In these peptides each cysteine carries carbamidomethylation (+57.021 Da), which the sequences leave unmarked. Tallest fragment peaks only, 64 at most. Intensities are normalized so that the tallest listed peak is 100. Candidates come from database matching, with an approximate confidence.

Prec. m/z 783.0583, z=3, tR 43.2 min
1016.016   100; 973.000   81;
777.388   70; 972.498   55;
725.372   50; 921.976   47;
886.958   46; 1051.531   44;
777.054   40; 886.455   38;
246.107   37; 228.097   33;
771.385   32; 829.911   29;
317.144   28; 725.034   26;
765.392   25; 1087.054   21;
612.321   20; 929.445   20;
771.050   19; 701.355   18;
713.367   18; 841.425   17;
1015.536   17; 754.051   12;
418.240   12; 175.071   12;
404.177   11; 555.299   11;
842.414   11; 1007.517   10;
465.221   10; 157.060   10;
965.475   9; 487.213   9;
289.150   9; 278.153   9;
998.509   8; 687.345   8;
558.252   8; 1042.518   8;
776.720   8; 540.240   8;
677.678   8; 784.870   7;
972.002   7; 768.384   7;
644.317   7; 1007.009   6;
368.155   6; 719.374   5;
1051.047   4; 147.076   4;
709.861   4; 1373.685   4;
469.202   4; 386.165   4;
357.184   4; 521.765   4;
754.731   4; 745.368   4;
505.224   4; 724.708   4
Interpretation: SSAASTALERPSFLSQ[Deamidated]TGHGVSR (prob. 0.99)
Elemental formula: C98H159N31O36 | Measured neutral mass: 2346.153 Da
Ion assignments:
147.076,a2
157.060,b2-H2O
175.071,b2
228.097,b3-H2O
246.107,b3
278.153,y5^2+
289.150,a4
317.144,b4
357.184,y7^2+
386.165,b5-H2O
404.177,b5
418.240,y4
465.221,y9^2+
487.213,b6-H2O
505.224,b6
521.765,y10^2+
555.299,y5
558.252,b7-H2O
612.321,y6
644.317,b13-H2O^2+
687.345,y13^2+
701.355,b14-NH3^2+
709.861,b14^2+
713.367,y7
725.034,y21^3+
725.372,y21^3+ isotope
754.051,y22^3+
765.392,y14^2+
777.054,p-H2O^3+
777.388,p-NH3^3+
829.911,y15^2+
842.414,y8
886.455,y16^2+
886.958,y16^2+ isotope
921.976,y17^2+
929.445,y9
965.475,b19^2+
972.498,y18^2+
973.000,y18^2+ isotope
1007.009,y19-H2O^2+
1007.517,y19-H2O^2+ isotope
1016.016,y19^2+
1042.518,y10
1051.531,y20^2+
1087.054,y21^2+
1373.685,y13

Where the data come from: The sample originates from Homo sapiens. Fragmentation mode: HCD.